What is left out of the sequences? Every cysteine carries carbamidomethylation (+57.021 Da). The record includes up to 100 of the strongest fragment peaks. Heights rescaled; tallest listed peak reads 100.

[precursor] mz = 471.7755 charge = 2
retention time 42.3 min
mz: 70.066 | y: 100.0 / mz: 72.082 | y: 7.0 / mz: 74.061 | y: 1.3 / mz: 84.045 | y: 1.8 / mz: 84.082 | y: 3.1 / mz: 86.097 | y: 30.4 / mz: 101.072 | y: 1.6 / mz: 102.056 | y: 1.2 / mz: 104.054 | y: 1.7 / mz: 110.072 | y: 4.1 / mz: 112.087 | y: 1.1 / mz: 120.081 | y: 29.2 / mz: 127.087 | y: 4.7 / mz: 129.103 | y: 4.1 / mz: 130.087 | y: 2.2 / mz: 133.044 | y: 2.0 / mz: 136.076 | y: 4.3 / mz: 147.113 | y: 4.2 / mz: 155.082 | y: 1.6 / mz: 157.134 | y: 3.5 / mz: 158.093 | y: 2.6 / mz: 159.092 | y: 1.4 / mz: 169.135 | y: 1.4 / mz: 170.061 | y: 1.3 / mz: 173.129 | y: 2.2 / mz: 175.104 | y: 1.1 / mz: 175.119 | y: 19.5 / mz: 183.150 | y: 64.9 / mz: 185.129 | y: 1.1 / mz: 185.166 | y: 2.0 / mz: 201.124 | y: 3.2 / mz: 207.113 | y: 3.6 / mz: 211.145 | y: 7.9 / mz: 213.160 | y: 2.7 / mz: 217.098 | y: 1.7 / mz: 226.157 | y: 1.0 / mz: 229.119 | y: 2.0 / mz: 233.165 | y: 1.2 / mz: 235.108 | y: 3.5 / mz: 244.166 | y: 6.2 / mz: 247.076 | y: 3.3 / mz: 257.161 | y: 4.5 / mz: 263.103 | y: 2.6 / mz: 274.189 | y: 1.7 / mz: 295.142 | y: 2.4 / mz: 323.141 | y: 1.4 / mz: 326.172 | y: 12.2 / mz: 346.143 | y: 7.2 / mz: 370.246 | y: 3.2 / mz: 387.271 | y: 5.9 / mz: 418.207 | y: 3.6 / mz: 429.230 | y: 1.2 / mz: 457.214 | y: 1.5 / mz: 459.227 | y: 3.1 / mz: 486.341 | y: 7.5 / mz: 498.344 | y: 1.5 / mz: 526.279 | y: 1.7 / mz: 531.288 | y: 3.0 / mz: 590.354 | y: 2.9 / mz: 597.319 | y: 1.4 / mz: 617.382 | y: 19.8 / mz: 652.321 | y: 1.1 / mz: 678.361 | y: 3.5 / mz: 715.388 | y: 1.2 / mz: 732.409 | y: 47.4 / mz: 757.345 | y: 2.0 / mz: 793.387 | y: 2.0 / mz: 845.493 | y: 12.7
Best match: PIDMVIVR (99%)
Monoisotopic mass: 941.5368 Da; Precursor error: -0.4 ppm; Bonds covered: 7 of 7; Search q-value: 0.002; Protein match: homoisocitrate dehydrogenase (FUG_LOCUS580670, A0A2H3FUC9); Taxon: Gibberella zeae; Observed mass: 941.536 Da; Stretches of unproven order: none
Peaks accounted for:
P immonium: 70.066
a2: 183.150
y6: 732.409
L/I immonium: 86.097
y5: 617.382
y1: 175.119
y7: 845.493
b3: 326.172
b2: 211.145
y4: 486.341
internal-DMV: 346.143
V immonium: 72.082
y3: 387.271
y2-NH3: 257.161
internal-DM: 247.076
y3-NH3: 370.246
internal-ID-CO: 201.124
internal-IDMV: 459.227
internal-VI: 213.160
y1-NH3: 158.093
internal-ID: 229.119
internal-VI-CO: 185.166
M immonium: 104.054
y2: 274.189
b4: 457.214
y6-NH3: 715.388
R-NH3 immonium: 112.087

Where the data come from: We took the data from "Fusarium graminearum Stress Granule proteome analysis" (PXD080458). The biological source of the sample is Fusarium graminearum. Conditions of this sample: extract: stress granule-enriched fraction. The enzyme used for digestion was trypsin. Data were collected on Q Exactive.